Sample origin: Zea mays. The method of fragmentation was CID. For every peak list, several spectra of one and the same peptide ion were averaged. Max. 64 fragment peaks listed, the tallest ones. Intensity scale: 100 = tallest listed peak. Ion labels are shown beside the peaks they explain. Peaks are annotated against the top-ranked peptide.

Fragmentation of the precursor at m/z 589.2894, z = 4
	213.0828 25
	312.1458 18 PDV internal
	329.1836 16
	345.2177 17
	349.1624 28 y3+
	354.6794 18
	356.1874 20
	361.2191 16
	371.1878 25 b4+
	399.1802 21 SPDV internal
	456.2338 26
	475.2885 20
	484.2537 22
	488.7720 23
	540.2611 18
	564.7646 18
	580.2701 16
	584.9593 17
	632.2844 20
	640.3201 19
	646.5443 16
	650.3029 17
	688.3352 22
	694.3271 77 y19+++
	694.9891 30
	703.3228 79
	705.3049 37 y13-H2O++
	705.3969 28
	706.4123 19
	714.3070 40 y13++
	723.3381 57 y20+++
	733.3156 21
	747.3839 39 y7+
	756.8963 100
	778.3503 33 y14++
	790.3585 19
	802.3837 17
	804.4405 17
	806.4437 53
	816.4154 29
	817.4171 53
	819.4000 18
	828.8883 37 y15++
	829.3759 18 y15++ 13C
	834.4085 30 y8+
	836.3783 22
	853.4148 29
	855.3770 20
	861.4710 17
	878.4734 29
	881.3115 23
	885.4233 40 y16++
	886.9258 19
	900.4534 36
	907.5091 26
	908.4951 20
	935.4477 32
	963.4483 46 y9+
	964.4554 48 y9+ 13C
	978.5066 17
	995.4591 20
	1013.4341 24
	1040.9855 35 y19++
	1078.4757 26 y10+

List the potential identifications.
VSSPDVITKPDHDESAEVVDSK (confidence 0.99)